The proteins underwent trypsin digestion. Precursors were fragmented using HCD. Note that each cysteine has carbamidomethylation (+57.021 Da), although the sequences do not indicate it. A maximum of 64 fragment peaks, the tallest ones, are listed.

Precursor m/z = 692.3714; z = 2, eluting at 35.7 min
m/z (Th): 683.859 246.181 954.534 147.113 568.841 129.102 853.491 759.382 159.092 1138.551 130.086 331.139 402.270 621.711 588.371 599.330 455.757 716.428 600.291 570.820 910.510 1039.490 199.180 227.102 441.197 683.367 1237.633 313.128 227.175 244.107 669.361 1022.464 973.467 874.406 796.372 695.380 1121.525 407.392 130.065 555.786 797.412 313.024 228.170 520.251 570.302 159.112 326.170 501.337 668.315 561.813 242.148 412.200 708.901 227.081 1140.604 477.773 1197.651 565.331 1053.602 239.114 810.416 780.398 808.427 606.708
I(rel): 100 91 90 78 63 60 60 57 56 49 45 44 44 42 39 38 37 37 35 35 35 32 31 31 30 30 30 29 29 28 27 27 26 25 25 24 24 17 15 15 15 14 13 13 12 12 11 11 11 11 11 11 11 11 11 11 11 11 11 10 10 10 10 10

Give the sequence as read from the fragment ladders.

Converting the precursor at m/z 692.3714 (2+) to neutral mass gives 1382.728 Da.

Beginning at water plus a proton (19.018), read the y ions from the C-terminus:
y1 147.113: +128.095 = K
y2 246.181: +99.068 = V
y(n) 402.270: +156.089 = perhaps R, or G + V (order unknown)
y(n) 501.337: +99.067 = V
y(n) 588.371: +87.034 = S
y(n) 716.428: +128.057 = Q
y(n) 853.491: +137.063 = H
y(n) 954.534: +101.043 = T
y(n) 1053.602: +99.068 = V
y(n) 1197.651: +144.049 = perhaps G + S (order unknown)
Gap between the last y ion and the whole peptide (MH+): 186.08 = W

b-ion ladder, read starting at the N-terminus, from a single proton (1.007):
b2 244.107: +243.100 = perhaps D + Q, or E + N, or G + W (order unknown)
b3 331.139: +87.032 = S
b(n) 668.315: +337.176 = a gap of unknown composition
b(n) 796.372: +128.057 = Q
b(n) 1039.490: +243.118 = perhaps D + K, or G + W, or R + S (order unknown)
b(n) 1138.551: +99.061 = V
b(n) 1237.633: +99.082 = V
Delta (MH+ - H2O - last b): 128.09 = K

Given the precursor mass, the b ion at 244.107 and the y ion at 1197.651 break bonds that are 57.02 apart: G
Given the precursor mass, the b ion at 1039.490 and the y ion at 402.270 break bonds that are 57.02 apart: G

Peptide matched to the spectrum: WGSVTHQSVGVVK, computed mass 1382.731 Da.

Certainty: 99%
Fragment assignments: y1-H2O = 129.102 | y1-NH3 = 130.086 | y1 = 147.113 | imm W = 159.092 | y2-H2O = 228.170 | TH internal = 239.114 | b2 = 244.107 | y2 = 246.181 | b3-H2O = 313.128 | b3 = 331.139 | y4 = 402.270 | b4-H2O = 412.200 | y9++ = 477.773 | y5 = 501.337 | b10++ = 520.251 | y11-H2O++ = 561.813 | y11++ = 570.820 | y6 = 588.371 | y12++ = 599.330 | b6 = 668.315 | prec-H2O++ = 683.367 | prec-NH3++ = 683.859 | y7 = 716.428 | b7 = 796.372 | y8 = 853.491 | y9 = 954.534 | b10-NH3 = 1022.464 | b10 = 1039.490 | y10 = 1053.602 | b11-NH3 = 1121.525 | b11 = 1138.551 | y12 = 1197.651 | b12 = 1237.633